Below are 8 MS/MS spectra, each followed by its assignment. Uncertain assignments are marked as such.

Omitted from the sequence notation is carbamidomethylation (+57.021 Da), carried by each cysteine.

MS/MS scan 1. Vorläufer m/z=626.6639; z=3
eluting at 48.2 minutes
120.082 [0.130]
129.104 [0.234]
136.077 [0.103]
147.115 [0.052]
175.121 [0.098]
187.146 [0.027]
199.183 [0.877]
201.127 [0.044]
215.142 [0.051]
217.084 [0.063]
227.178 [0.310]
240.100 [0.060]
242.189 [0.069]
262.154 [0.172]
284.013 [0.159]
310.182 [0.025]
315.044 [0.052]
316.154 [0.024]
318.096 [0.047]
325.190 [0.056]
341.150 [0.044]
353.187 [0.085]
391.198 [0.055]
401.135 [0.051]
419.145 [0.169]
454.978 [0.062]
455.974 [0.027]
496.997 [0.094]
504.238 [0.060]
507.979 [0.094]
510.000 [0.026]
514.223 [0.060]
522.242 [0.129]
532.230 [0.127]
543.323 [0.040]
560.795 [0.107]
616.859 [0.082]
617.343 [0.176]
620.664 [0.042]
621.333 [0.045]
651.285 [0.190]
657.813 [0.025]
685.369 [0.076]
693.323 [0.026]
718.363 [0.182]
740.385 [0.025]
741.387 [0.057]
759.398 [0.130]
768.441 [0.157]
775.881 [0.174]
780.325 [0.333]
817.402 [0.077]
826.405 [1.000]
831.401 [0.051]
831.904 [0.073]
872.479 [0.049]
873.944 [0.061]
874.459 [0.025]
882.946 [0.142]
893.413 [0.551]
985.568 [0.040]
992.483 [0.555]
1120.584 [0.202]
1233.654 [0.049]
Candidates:
#1 (+42.01)-VVRYTPKVLEEMESR: very high
Molecular formula: C82H136N22O26S; Backbone bonds with an ion: 9 of 14; Protein: Protein lin-7 homolog C (LIN7C, Q9NUP9); Protein positions: 170-184
Peak identities:
120.082 [0.130] unassigned
129.104 [0.234] unassigned
136.077 [0.103] immonium Y
147.115 [0.052] unassigned
175.121 [0.098] y1
187.146 [0.027] unassigned
199.183 [0.877] unassigned
201.127 [0.044] unassigned
215.142 [0.051] unassigned
217.084 [0.063] unassigned
227.178 [0.310] unassigned
240.100 [0.060] unassigned
242.189 [0.069] unassigned
262.154 [0.172] y2
284.013 [0.159] unassigned
310.182 [0.025] unassigned
315.044 [0.052] unassigned
316.154 [0.024] unassigned
318.096 [0.047] unassigned
325.190 [0.056] unassigned
341.150 [0.044] unassigned
353.187 [0.085] unassigned
391.198 [0.055] y3
401.135 [0.051] unassigned
419.145 [0.169] unassigned
454.978 [0.062] unassigned
455.974 [0.027] unassigned
496.997 [0.094] unassigned
504.238 [0.060] unassigned
507.979 [0.094] unassigned
510.000 [0.026] unassigned
514.223 [0.060] unassigned
522.242 [0.129] y4
532.230 [0.127] unassigned
543.323 [0.040] unassigned
560.795 [0.107] y9^2
616.859 [0.082] unassigned
617.343 [0.176] unassigned
620.664 [0.042] prec-H2O^3
621.333 [0.045] unassigned
651.285 [0.190] y5
657.813 [0.025] unassigned
685.369 [0.076] unassigned
693.323 [0.026] unassigned
718.363 [0.182] unassigned
740.385 [0.025] unassigned
741.387 [0.057] unassigned
759.398 [0.130] unassigned
768.441 [0.157] unassigned
775.881 [0.174] unassigned
780.325 [0.333] y6
817.402 [0.077] unassigned
826.405 [1.000] unassigned
831.401 [0.051] unassigned
831.904 [0.073] unassigned
872.479 [0.049] unassigned
873.944 [0.061] unassigned
874.459 [0.025] unassigned
882.946 [0.142] unassigned
893.413 [0.551] y7
985.568 [0.040] unassigned
992.483 [0.555] y8
1120.584 [0.202] y9
1233.654 [0.049] unassigned

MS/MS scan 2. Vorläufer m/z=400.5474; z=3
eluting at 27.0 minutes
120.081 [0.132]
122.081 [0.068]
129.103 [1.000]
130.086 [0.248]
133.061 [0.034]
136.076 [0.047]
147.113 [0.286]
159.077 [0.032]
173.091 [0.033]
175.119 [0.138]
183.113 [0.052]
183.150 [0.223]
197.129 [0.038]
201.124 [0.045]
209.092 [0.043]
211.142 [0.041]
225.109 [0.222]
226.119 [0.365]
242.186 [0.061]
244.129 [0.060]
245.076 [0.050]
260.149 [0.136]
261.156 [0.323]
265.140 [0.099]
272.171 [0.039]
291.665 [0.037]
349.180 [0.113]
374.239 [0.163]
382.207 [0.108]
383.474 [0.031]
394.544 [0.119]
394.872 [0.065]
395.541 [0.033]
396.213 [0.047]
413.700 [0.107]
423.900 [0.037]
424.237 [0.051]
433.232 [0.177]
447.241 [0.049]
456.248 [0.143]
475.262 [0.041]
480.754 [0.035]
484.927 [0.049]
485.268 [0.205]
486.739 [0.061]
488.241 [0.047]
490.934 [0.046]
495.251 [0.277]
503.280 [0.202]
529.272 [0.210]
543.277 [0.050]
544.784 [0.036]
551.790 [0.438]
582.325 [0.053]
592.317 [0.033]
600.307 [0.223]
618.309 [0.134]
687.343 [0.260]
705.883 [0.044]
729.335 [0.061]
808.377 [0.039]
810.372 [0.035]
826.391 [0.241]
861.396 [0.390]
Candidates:
#1 PLKNQ(+0.98)DEINK: low
#2 PLKN(+0.98)QDEINK: low
Protein: Protein TFG (TFG, Q92734); Protein positions: 170-179
Peak identities, assuming the first:
120.081 [0.132] unassigned
122.081 [0.068] unassigned
129.103 [1.000] y1-H2O
130.086 [0.248] y1-NH3
133.061 [0.034] unassigned
136.076 [0.047] unassigned
147.113 [0.286] y1
159.077 [0.032] unassigned
173.091 [0.033] unassigned
175.119 [0.138] unassigned
183.113 [0.052] unassigned
183.150 [0.223] a2
197.129 [0.038] unassigned
201.124 [0.045] unassigned
209.092 [0.043] unassigned
211.142 [0.041] b2
225.109 [0.222] unassigned
226.119 [0.365] unassigned
242.186 [0.061] internal LK
244.129 [0.060] y2-NH3
245.076 [0.050] internal Q(+0.98)D
260.149 [0.136] unassigned
261.156 [0.323] y2
265.140 [0.099] unassigned
272.171 [0.039] unassigned
291.665 [0.037] b5^2
349.180 [0.113] b6^2
374.239 [0.163] y3
382.207 [0.108] unassigned
383.474 [0.031] unassigned
394.544 [0.119] prec-H2O^3
394.872 [0.065] prec-NH3^3
395.541 [0.033] unassigned
396.213 [0.047] unassigned
413.700 [0.107] b7^2
423.900 [0.037] unassigned
424.237 [0.051] unassigned
433.232 [0.177] unassigned
447.241 [0.049] unassigned
456.248 [0.143] unassigned
475.262 [0.041] unassigned
480.754 [0.035] unassigned
484.927 [0.049] unassigned
485.268 [0.205] y4-H2O
486.739 [0.061] y8-NH3^2
488.241 [0.047] unassigned
490.934 [0.046] unassigned
495.251 [0.277] y8^2
503.280 [0.202] y4
529.272 [0.210] unassigned
543.277 [0.050] y9-NH3^2
544.784 [0.036] unassigned
551.790 [0.438] y9^2
582.325 [0.053] b5
592.317 [0.033] unassigned
600.307 [0.223] y5-H2O
618.309 [0.134] y5
687.343 [0.260] unassigned
705.883 [0.044] unassigned
729.335 [0.061] y6-H2O
808.377 [0.039] b7-H2O
810.372 [0.035] unassigned
826.391 [0.241] b7
861.396 [0.390] y7

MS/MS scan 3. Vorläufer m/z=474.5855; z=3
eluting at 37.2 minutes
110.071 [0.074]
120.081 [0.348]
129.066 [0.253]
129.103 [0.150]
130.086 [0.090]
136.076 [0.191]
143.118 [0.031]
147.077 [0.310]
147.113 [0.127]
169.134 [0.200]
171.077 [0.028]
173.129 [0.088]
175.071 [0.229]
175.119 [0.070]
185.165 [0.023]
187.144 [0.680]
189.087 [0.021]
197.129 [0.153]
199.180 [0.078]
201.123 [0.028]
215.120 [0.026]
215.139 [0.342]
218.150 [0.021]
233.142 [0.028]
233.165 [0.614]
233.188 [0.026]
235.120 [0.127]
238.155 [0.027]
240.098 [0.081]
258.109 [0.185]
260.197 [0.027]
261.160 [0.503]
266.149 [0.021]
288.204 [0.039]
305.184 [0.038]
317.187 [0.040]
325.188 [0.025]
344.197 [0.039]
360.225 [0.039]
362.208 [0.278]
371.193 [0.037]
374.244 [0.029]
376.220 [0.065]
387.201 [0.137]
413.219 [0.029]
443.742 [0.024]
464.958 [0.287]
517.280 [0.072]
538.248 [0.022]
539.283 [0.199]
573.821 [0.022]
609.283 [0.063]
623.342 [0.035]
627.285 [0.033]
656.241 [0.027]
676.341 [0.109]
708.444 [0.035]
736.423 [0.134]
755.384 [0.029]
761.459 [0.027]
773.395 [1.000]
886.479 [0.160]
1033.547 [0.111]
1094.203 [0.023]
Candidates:
#1 SSTLFLPHYASAK: very high
Molecular formula: C66H100N16O19; Backbone bonds with an ion: 11 of 12; Protein: E3 ubiquitin-protein ligase HECTD3 (HECTD3, Q5T447); Protein positions: 824-836
Peak identities:
110.071 [0.074] immonium H
120.081 [0.348] immonium F
129.066 [0.253] unassigned
129.103 [0.150] y1-H2O
130.086 [0.090] y1-NH3
136.076 [0.191] immonium Y
143.118 [0.031] unassigned
147.077 [0.310] a2
147.113 [0.127] y1
169.134 [0.200] unassigned
171.077 [0.028] internal ST-H2O
173.129 [0.088] unassigned
175.071 [0.229] b2
175.119 [0.070] unassigned
185.165 [0.023] unassigned
187.144 [0.680] internal TL-CO
189.087 [0.021] internal ST
197.129 [0.153] internal TL-H2O
199.180 [0.078] unassigned
201.123 [0.028] y2-NH3
215.120 [0.026] unassigned
215.139 [0.342] internal TL
218.150 [0.021] y2
233.142 [0.028] unassigned
233.165 [0.614] internal LF-CO
233.188 [0.026] unassigned
235.120 [0.127] internal PH
238.155 [0.027] unassigned
240.098 [0.081] unassigned
258.109 [0.185] b3-H2O
260.197 [0.027] unassigned
261.160 [0.503] internal LF
266.149 [0.021] unassigned
288.204 [0.039] unassigned
305.184 [0.038] y3
317.187 [0.040] unassigned
325.188 [0.025] unassigned
344.197 [0.039] internal TLF-H2O
360.225 [0.039] unassigned
362.208 [0.278] internal TLF
371.193 [0.037] b4-H2O
374.244 [0.029] internal LFL
376.220 [0.065] y4
387.201 [0.137] y7^2
413.219 [0.029] unassigned
443.742 [0.024] y8^2
464.958 [0.287] unassigned
517.280 [0.072] y9^2
538.248 [0.022] unassigned
539.283 [0.199] y5
573.821 [0.022] y10^2
609.283 [0.063] unassigned
623.342 [0.035] unassigned
627.285 [0.033] internal PHYASA
656.241 [0.027] unassigned
676.341 [0.109] y6
708.444 [0.035] unassigned
736.423 [0.134] unassigned
755.384 [0.029] y7-H2O
761.459 [0.027] unassigned
773.395 [1.000] y7
886.479 [0.160] y8
1033.547 [0.111] y9
1094.203 [0.023] unassigned

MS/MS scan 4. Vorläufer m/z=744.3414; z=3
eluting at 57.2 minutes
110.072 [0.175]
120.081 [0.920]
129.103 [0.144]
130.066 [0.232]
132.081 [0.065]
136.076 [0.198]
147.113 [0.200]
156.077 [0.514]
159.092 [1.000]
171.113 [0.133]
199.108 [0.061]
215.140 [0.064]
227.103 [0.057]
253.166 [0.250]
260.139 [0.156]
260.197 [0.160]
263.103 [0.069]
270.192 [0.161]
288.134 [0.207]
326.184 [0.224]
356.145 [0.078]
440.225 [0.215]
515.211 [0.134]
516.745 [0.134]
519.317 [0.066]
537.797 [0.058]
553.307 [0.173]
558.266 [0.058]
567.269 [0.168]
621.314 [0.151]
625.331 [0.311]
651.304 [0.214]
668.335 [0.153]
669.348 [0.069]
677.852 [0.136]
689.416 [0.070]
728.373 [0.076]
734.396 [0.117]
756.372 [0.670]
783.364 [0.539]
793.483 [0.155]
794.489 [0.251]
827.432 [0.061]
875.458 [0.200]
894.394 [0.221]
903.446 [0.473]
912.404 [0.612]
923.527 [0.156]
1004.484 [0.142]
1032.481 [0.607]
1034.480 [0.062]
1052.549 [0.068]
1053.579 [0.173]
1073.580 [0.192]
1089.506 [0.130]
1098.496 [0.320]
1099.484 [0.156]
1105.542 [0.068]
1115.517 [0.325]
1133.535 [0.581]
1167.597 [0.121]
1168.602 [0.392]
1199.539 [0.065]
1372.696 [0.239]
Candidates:
#1 LRPEEMFETWEDDLNGIH: very high
Molecular formula: C98H143N25O33S; Backbone bonds with an ion: 13 of 17; Protein: Calsequestrin-2 (CASQ2, O14958); Protein positions: 252-269
Peak identities:
110.072 [0.175] immonium H
120.081 [0.920] immonium F
129.103 [0.144] unassigned
130.066 [0.232] unassigned
132.081 [0.065] unassigned
136.076 [0.198] unassigned
147.113 [0.200] unassigned
156.077 [0.514] y1
159.092 [1.000] immonium W
171.113 [0.133] internal GI
199.108 [0.061] internal PE-CO
215.140 [0.064] unassigned
227.103 [0.057] internal PE
253.166 [0.250] b2-NH3
260.139 [0.156] internal TW-CO
260.197 [0.160] unassigned
263.103 [0.069] unassigned
270.192 [0.161] b2
288.134 [0.207] internal TW
326.184 [0.224] y3
356.145 [0.078] internal PEE
440.225 [0.215] y4
515.211 [0.134] unassigned
516.745 [0.134] b8^2
519.317 [0.066] unassigned
537.797 [0.058] unassigned
553.307 [0.173] y5
558.266 [0.058] b9-H2O^2
567.269 [0.168] b9^2
621.314 [0.151] unassigned
625.331 [0.311] b5
651.304 [0.214] y6-NH3
668.335 [0.153] y6
669.348 [0.069] unassigned
677.852 [0.136] unassigned
689.416 [0.070] unassigned
728.373 [0.076] a6
734.396 [0.117] unassigned
756.372 [0.670] b6
783.364 [0.539] y7
793.483 [0.155] unassigned
794.489 [0.251] unassigned
827.432 [0.061] unassigned
875.458 [0.200] unassigned
894.394 [0.221] y8-H2O
903.446 [0.473] b7
912.404 [0.612] y8
923.527 [0.156] unassigned
1004.484 [0.142] a8
1032.481 [0.607] b8
1034.480 [0.062] unassigned
1052.549 [0.068] unassigned
1053.579 [0.173] unassigned
1073.580 [0.192] unassigned
1089.506 [0.130] unassigned
1098.496 [0.320] y9
1099.484 [0.156] unassigned
1105.542 [0.068] a9
1115.517 [0.325] b9-H2O
1133.535 [0.581] b9
1167.597 [0.121] unassigned
1168.602 [0.392] unassigned
1199.539 [0.065] y10
1372.696 [0.239] unassigned

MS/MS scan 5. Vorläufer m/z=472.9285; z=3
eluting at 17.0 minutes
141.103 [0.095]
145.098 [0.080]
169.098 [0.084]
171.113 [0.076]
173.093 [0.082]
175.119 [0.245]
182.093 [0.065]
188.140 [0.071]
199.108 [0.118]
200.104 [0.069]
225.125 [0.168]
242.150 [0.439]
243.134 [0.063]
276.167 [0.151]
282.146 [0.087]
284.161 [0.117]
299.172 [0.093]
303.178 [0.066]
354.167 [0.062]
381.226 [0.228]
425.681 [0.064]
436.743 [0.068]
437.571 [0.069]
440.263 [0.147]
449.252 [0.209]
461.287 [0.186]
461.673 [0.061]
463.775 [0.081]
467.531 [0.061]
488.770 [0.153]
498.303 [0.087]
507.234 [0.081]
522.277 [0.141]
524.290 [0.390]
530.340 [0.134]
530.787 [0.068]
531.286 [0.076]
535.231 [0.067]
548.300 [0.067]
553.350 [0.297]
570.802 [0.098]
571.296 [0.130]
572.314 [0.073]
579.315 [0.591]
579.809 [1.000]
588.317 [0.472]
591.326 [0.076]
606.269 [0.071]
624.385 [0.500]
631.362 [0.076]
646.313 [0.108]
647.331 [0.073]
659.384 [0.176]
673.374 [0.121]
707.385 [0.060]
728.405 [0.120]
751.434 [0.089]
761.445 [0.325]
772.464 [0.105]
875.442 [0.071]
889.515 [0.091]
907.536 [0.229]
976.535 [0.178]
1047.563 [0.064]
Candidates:
#1 (+42.01)-AKQASQHALRPAP: low
#2 AK(+42.01)QASQHALRPAP: very low
Protein: Protein unc-13 homolog D (UNC13D, Q70J99); Protein positions: 1078-1090
Peak identities, assuming the first:
141.103 [0.095] unassigned
145.098 [0.080] unassigned
169.098 [0.084] y2-H2O
171.113 [0.076] unassigned
173.093 [0.082] unassigned
175.119 [0.245] unassigned
182.093 [0.065] unassigned
188.140 [0.071] unassigned
199.108 [0.118] unassigned
200.104 [0.069] internal QA
225.125 [0.168] b2-NH3
242.150 [0.439] b2
243.134 [0.063] unassigned
276.167 [0.151] unassigned
282.146 [0.087] unassigned
284.161 [0.117] y3
299.172 [0.093] unassigned
303.178 [0.066] unassigned
354.167 [0.062] unassigned
381.226 [0.228] y7^2
425.681 [0.064] unassigned
436.743 [0.068] y8-NH3^2
437.571 [0.069] unassigned
440.263 [0.147] y4
449.252 [0.209] unassigned
461.287 [0.186] unassigned
461.673 [0.061] unassigned
463.775 [0.081] unassigned
467.531 [0.061] unassigned
488.770 [0.153] y9^2
498.303 [0.087] unassigned
507.234 [0.081] unassigned
522.277 [0.141] unassigned
524.290 [0.390] y10^2
530.340 [0.134] unassigned
530.787 [0.068] unassigned
531.286 [0.076] unassigned
535.231 [0.067] unassigned
548.300 [0.067] unassigned
553.350 [0.297] y5
570.802 [0.098] unassigned
571.296 [0.130] unassigned
572.314 [0.073] unassigned
579.315 [0.591] y11-H2O^2
579.809 [1.000] y11-NH3^2
588.317 [0.472] y11^2
591.326 [0.076] unassigned
606.269 [0.071] unassigned
624.385 [0.500] y6
631.362 [0.076] unassigned
646.313 [0.108] unassigned
647.331 [0.073] unassigned
659.384 [0.176] unassigned
673.374 [0.121] unassigned
707.385 [0.060] unassigned
728.405 [0.120] unassigned
751.434 [0.089] unassigned
761.445 [0.325] y7
772.464 [0.105] unassigned
875.442 [0.071] unassigned
889.515 [0.091] unassigned
907.536 [0.229] unassigned
976.535 [0.178] y9
1047.563 [0.064] y10

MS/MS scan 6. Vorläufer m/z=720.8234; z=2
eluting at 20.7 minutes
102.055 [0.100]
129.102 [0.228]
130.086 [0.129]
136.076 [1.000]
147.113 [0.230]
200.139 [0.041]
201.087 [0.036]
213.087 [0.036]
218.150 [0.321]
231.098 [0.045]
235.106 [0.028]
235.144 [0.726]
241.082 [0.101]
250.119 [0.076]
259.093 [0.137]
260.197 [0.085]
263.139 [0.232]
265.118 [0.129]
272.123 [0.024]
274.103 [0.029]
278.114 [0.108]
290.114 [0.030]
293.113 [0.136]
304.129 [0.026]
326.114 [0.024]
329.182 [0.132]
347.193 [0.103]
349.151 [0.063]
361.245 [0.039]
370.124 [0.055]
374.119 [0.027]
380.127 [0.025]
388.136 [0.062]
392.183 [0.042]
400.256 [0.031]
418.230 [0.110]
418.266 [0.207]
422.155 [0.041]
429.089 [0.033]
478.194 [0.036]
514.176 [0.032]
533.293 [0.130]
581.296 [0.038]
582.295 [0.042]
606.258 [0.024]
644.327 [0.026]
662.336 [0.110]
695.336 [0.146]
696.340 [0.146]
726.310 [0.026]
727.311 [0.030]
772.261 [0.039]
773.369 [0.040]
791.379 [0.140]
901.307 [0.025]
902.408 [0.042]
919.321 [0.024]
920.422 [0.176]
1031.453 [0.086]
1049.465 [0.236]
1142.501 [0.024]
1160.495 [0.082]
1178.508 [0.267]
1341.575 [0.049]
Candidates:
#1 VYEEEEEDGTLK: very high
Molecular formula: C61H93N13O27; Backbone bonds with an ion: 11 of 11; Protein: Sickle tail protein homolog (KIAA1217, Q5T5P2); Protein positions: 1604-1615
Peak identities:
102.055 [0.100] immonium E
129.102 [0.228] y1-H2O
130.086 [0.129] y1-NH3
136.076 [1.000] immonium Y
147.113 [0.230] y1
200.139 [0.041] unassigned
201.087 [0.036] unassigned
213.087 [0.036] unassigned
218.150 [0.321] unassigned
231.098 [0.045] internal EE-CO
235.106 [0.028] unassigned
235.144 [0.726] a2
241.082 [0.101] internal EE-H2O
250.119 [0.076] unassigned
259.093 [0.137] internal EE
260.197 [0.085] y2
263.139 [0.232] b2
265.118 [0.129] internal YE-CO
272.123 [0.024] unassigned
274.103 [0.029] internal DGT
278.114 [0.108] unassigned
290.114 [0.030] unassigned
293.113 [0.136] internal YE
304.129 [0.026] unassigned
326.114 [0.024] unassigned
329.182 [0.132] unassigned
347.193 [0.103] unassigned
349.151 [0.063] unassigned
361.245 [0.039] y3
370.124 [0.055] internal EEE-H2O
374.119 [0.027] internal EED
380.127 [0.025] unassigned
388.136 [0.062] internal EEE
392.183 [0.042] b3
400.256 [0.031] y4-H2O
418.230 [0.110] unassigned
418.266 [0.207] y4
422.155 [0.041] internal YEE
429.089 [0.033] unassigned
478.194 [0.036] unassigned
514.176 [0.032] unassigned
533.293 [0.130] y5
581.296 [0.038] unassigned
582.295 [0.042] unassigned
606.258 [0.024] unassigned
644.327 [0.026] y6-H2O
662.336 [0.110] y6
695.336 [0.146] unassigned
696.340 [0.146] unassigned
726.310 [0.026] unassigned
727.311 [0.030] unassigned
772.261 [0.039] unassigned
773.369 [0.040] y7-H2O
791.379 [0.140] y7
901.307 [0.025] unassigned
902.408 [0.042] y8-H2O
919.321 [0.024] unassigned
920.422 [0.176] y8
1031.453 [0.086] y9-H2O
1049.465 [0.236] y9
1142.501 [0.024] unassigned
1160.495 [0.082] y10-H2O
1178.508 [0.267] y10
1341.575 [0.049] y11

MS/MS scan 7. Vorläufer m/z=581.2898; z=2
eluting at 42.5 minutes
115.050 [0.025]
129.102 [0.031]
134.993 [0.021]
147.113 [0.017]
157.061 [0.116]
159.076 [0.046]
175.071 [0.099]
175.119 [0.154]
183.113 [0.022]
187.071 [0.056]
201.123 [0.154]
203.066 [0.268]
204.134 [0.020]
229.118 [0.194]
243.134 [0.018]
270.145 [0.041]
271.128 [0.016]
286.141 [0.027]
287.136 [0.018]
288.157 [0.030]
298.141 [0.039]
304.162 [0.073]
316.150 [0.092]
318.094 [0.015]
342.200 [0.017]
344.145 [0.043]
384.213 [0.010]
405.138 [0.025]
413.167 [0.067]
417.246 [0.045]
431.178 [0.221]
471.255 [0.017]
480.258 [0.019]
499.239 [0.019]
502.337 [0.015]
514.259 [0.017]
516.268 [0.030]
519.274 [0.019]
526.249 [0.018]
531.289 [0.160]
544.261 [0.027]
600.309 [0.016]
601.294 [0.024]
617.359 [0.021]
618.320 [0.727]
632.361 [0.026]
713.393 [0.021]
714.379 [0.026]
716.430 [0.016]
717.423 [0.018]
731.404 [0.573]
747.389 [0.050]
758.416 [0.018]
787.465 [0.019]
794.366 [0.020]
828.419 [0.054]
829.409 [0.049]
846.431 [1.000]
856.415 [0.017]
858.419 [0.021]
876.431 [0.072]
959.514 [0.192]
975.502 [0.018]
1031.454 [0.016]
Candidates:
#1 SDIDLSNLER: very high
Molecular formula: C47H80N14O20; Backbone bonds with an ion: 8 of 9; Protein: Large ribosomal subunit protein mL38 (MRPL38, Q96DV4); Protein positions: 38-47
Peak identities:
115.050 [0.025] unassigned
129.102 [0.031] unassigned
134.993 [0.021] unassigned
147.113 [0.017] unassigned
157.061 [0.116] unassigned
159.076 [0.046] unassigned
175.071 [0.099] a2
175.119 [0.154] y1
183.113 [0.022] internal LS-H2O
187.071 [0.056] unassigned
201.123 [0.154] internal LS
203.066 [0.268] b2
204.134 [0.020] unassigned
229.118 [0.194] internal DI
243.134 [0.018] internal LE
270.145 [0.041] unassigned
271.128 [0.016] unassigned
286.141 [0.027] unassigned
287.136 [0.018] y2-NH3
288.157 [0.030] a3
298.141 [0.039] b3-H2O
304.162 [0.073] y2
316.150 [0.092] b3
318.094 [0.015] unassigned
342.200 [0.017] internal IDL
344.145 [0.043] internal DID
384.213 [0.010] unassigned
405.138 [0.025] unassigned
413.167 [0.067] b4-H2O
417.246 [0.045] y3
431.178 [0.221] b4
471.255 [0.017] y8-H2O^2
480.258 [0.019] y8^2
499.239 [0.019] unassigned
502.337 [0.015] unassigned
514.259 [0.017] y4-NH3
516.268 [0.030] a5
519.274 [0.019] unassigned
526.249 [0.018] b5-H2O
531.289 [0.160] y4
544.261 [0.027] b5
600.309 [0.016] y5-H2O
601.294 [0.024] y5-NH3
617.359 [0.021] unassigned
618.320 [0.727] y5
632.361 [0.026] unassigned
713.393 [0.021] y6-H2O
714.379 [0.026] y6-NH3
716.430 [0.016] unassigned
717.423 [0.018] unassigned
731.404 [0.573] y6
747.389 [0.050] unassigned
758.416 [0.018] unassigned
787.465 [0.019] unassigned
794.366 [0.020] unassigned
828.419 [0.054] y7-H2O
829.409 [0.049] y7-NH3
846.431 [1.000] y7
856.415 [0.017] unassigned
858.419 [0.021] b8
876.431 [0.072] unassigned
959.514 [0.192] y8
975.502 [0.018] unassigned
1031.454 [0.016] unassigned

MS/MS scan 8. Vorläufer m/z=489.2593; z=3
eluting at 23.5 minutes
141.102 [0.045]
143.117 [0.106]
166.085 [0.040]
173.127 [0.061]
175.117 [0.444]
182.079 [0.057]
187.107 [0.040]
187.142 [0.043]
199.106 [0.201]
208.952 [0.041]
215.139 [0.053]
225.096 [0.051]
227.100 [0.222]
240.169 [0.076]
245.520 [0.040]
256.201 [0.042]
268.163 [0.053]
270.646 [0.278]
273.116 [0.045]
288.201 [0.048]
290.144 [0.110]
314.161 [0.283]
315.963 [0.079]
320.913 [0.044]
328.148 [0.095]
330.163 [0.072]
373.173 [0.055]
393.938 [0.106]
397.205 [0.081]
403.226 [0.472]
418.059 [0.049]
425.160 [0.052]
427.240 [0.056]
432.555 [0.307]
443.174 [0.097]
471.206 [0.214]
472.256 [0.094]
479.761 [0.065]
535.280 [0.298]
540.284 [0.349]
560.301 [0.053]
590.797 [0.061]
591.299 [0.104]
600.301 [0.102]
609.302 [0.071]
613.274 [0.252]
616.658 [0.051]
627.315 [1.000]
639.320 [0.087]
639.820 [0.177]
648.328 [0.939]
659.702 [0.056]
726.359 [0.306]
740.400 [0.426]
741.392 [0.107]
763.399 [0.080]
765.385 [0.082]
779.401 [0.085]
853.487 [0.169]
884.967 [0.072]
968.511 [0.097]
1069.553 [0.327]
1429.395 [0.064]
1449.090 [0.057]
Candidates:
#1 (+42.01)-KPETDLLSHLDR: very high
Molecular formula: C63H104N18O22; Backbone bonds with an ion: 11 of 11; Protein: Dual specificity protein phosphatase 12 (DUSP12, Q9UNI6); Protein positions: 85-96
Peak identities:
141.102 [0.045] unassigned
143.117 [0.106] a1
166.085 [0.040] unassigned
173.127 [0.061] unassigned
175.117 [0.444] y1
182.079 [0.057] unassigned
187.107 [0.040] unassigned
187.142 [0.043] unassigned
199.106 [0.201] b3^2
208.952 [0.041] unassigned
215.139 [0.053] unassigned
225.096 [0.051] internal SH
227.100 [0.222] internal PE
240.169 [0.076] a2
245.520 [0.040] unassigned
256.201 [0.042] unassigned
268.163 [0.053] b2
270.646 [0.278] y4^2
273.116 [0.045] y2-NH3
288.201 [0.048] unassigned
290.144 [0.110] y2
314.161 [0.283] y5^2
315.963 [0.079] unassigned
320.913 [0.044] unassigned
328.148 [0.095] internal PET
330.163 [0.072] internal TDL
373.173 [0.055] unassigned
393.938 [0.106] unassigned
397.205 [0.081] b3
403.226 [0.472] y3
418.059 [0.049] unassigned
425.160 [0.052] unassigned
427.240 [0.056] y7^2
432.555 [0.307] y11^3
443.174 [0.097] internal PETD
471.206 [0.214] unassigned
472.256 [0.094] unassigned
479.761 [0.065] unassigned
535.280 [0.298] y9^2
540.284 [0.349] y4
560.301 [0.053] unassigned
590.797 [0.061] y10-H2O^2
591.299 [0.104] unassigned
600.301 [0.102] unassigned
609.302 [0.071] y5-H2O
613.274 [0.252] b5
616.658 [0.051] unassigned
627.315 [1.000] y5
639.320 [0.087] y11-H2O^2
639.820 [0.177] y11-NH3^2
648.328 [0.939] y11^2
659.702 [0.056] unassigned
726.359 [0.306] b6
740.400 [0.426] y6
741.392 [0.107] unassigned
763.399 [0.080] unassigned
765.385 [0.082] unassigned
779.401 [0.085] unassigned
853.487 [0.169] y7
884.967 [0.072] unassigned
968.511 [0.097] y8
1069.553 [0.327] y9
1429.395 [0.064] unassigned
1449.090 [0.057] unassigned

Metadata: Sample: Homo sapiens. Peptide fragmentation: HCD.